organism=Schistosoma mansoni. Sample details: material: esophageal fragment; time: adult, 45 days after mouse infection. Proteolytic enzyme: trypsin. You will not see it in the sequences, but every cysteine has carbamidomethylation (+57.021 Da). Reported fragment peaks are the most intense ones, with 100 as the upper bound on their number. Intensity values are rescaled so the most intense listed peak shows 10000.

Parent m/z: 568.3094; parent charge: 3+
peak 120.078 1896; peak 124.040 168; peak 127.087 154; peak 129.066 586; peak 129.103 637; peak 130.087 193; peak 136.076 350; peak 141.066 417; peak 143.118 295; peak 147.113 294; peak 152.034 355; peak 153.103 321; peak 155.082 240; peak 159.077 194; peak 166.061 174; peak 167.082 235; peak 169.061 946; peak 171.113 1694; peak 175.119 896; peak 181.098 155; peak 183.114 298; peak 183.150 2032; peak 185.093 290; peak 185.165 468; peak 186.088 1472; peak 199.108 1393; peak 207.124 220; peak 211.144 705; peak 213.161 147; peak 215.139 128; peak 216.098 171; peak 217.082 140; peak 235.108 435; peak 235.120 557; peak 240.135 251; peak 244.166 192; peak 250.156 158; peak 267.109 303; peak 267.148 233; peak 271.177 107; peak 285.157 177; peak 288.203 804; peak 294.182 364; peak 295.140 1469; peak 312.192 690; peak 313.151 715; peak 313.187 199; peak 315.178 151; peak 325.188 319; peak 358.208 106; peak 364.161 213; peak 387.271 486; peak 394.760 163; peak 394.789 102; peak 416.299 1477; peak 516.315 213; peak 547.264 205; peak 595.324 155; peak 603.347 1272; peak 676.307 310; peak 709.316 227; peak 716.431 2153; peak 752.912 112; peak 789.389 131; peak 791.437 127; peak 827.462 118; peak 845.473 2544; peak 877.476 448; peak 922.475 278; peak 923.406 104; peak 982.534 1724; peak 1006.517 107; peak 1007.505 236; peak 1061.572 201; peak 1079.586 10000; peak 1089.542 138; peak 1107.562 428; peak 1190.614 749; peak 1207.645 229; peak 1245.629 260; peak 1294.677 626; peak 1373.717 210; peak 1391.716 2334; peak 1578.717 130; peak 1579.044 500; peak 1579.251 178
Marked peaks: {"y1+": 175.119, "y2+": 288.203, "y3+": 387.271, "y4+": 516.315, "y5+": 603.347, "y6+": 716.431, "y7+": 845.473, "y8+": 982.534, "y9+": 1079.586, "y10+": 1207.645, "y11+": 1294.677, "y13++": 752.912, "b2+": 199.108, "b3+": 312.192, "y2-NH3+": 271.177, "y7-H2O+": 827.462, "y9-H2O+": 1061.572, "y10-NH3+": 1190.614, "y10-H2O++": 595.324, "y12-H2O+": 1373.717, "b2-H2O+": 181.098, "b3-H2O+": 294.182, "a2+": 171.113, "internal PS-H2O": 167.082, "internal PL-CO": 183.150, "internal PS": 185.093, "internal VL-CO": 185.165, "internal PH-CO": 207.124, "internal PL": 211.144, "internal VL": 213.161, "internal SQ": 216.098, "internal SE": 217.082, "internal PH": 235.120, "internal HE": 267.109, "internal PSQ-H2O": 295.140, "internal PSQ": 313.151, "internal PHE": 364.161, "internal PSQPH": 547.264, "internal PSQPHE": 676.307}
Ranked matches:
#1 TPLPSQPHELSEVLR [0.99]
Molecular formula: C75H123N21O24
Theoretical neutral mass: 1701.9050 Da
Matched intensity: 65%
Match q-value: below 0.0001
Precursor neutral mass: 1701.906 Da
Order taken from the database: T1-P2